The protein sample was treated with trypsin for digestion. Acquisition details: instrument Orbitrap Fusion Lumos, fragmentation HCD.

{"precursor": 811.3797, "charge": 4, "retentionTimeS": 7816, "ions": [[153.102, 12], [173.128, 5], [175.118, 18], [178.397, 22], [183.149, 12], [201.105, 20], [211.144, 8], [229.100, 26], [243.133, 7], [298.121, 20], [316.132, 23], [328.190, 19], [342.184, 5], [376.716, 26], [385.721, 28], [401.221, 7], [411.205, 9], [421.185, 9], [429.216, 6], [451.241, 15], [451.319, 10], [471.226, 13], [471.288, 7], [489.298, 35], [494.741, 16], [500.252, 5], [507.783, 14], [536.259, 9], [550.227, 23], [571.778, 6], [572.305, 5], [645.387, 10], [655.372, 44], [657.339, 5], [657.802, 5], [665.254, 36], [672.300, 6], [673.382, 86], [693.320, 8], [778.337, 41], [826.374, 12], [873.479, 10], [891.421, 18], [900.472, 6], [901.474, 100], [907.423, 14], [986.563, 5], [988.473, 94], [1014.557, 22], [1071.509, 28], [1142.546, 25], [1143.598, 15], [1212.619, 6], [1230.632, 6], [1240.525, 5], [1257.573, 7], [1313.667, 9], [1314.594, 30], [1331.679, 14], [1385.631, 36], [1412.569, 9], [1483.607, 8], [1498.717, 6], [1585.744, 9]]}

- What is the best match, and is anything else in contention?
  {"[TMTpro]-PSPSPMIESTPMSIAGDAT[Phospho]PLLDEMDR": "99%"}

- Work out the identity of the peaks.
  y1: 175.118
y3: 421.185
y4: 550.227
y5: 665.254
y6: 778.337
y7: 891.421
y8: 988.473
y8^2: 494.741
y10: 1240.525
y12: 1412.569
y13: 1483.607
b2: 489.298
b4: 673.382
b6: 901.474
b7: 1014.557
b8: 1143.598
b9: 1230.632
b10: 1331.679
y9-H3PO4: 1071.509
y9-H3PO4^2: 536.259
y10-H3PO4: 1142.546
y10-H3PO4^2: 571.778
y11-H3PO4: 1257.573
y12-H3PO4: 1314.594
y12-H3PO4^2: 657.802
y13-H3PO4: 1385.631
y13-H3PO4^2: 693.320
y14-H3PO4: 1498.717
y15-H3PO4: 1585.744
y17-H3PO4^2: 907.423
b2-H2O: 471.288
b4-H2O: 655.372
b9-H2O: 1212.619
b10-H2O: 1313.667
a4: 645.387
a6: 873.479
a7: 986.563
internal-PL-CO: 183.149
internal-PM-CO: 201.105
internal-PL: 211.144
internal-PM: 229.100
internal-IE: 243.133
internal-SPM-H2O: 298.121
internal-SPM: 316.132
internal-PMI: 342.184
internal-SPMI: 429.216
internal-PMIE: 471.226
internal-PMSIA: 500.252